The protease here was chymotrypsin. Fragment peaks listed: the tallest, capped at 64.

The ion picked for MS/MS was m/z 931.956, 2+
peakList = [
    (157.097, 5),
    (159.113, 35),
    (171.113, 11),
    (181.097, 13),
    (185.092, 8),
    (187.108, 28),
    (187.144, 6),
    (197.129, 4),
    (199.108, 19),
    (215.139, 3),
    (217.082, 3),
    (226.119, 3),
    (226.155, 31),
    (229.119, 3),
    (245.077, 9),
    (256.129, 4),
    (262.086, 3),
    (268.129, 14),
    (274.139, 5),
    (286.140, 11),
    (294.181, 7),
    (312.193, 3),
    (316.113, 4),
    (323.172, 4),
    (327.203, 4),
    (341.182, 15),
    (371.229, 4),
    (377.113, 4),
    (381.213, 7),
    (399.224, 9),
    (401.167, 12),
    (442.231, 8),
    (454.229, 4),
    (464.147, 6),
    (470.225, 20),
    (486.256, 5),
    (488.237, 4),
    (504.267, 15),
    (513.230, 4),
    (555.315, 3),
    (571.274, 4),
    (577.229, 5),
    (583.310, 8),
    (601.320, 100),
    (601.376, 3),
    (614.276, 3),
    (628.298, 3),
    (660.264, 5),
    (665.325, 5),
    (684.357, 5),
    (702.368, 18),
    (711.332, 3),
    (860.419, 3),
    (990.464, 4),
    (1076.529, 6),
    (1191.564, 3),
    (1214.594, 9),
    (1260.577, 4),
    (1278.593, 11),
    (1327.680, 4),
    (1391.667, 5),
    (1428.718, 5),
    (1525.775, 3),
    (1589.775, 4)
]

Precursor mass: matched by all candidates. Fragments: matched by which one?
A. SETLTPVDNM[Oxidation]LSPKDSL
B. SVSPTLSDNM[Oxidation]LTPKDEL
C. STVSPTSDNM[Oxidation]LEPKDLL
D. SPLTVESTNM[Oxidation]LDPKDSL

Option B, SVSPTLSDNM[Oxidation]LTPKDEL. Matched fragment ions of the b and y series: 1 for A, 10 for B, 1 for C and 2 for D.

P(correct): 99%
Assignments: y4 = 504.267 | y5 = 601.320 | y6 = 702.368 | y9 = 1076.529 | y10 = 1191.564 | y11 = 1278.593 | y12 = 1391.667 | y14 = 1589.775 | b2 = 187.108 | b3 = 274.139 | y4-H2O = 486.256 | y5-H2O = 583.310 | y6-H2O = 684.357 | y11-CH4SO = 1214.594 | y11-H2O = 1260.577 | y12-CH4SO = 1327.680 | y13-CH4SO = 1428.718 | y14-CH4SO = 1525.775 | b3-H2O = 256.129 | b5-H2O = 454.229 | a2 = 159.113 | internal-SP-CO = 157.097 | internal-PT-CO = 171.113 | internal-PT-H2O = 181.097 | internal-SP = 185.092 | internal-TL-CO = 187.144 | internal-TL-H2O = 197.129 | internal-PT = 199.108 | internal-TL = 215.139 | internal-DE-CO = 217.082 | internal-PK = 226.155 | internal-DE = 245.077 | internal-NM[Oxidation] = 262.086 | internal-SPT-H2O = 268.129 | internal-SPT = 286.140 | internal-PTL-H2O = 294.181 | internal-PTL = 312.193 | internal-TPK = 327.203 | internal-PKD = 341.182 | internal-DNM[Oxidation] = 377.113 | internal-SPTL = 399.224 | internal-TPKD = 442.231 | internal-SDNM[Oxidation] = 464.147 | internal-PKDE = 470.225 | internal-PTLSDN = 628.298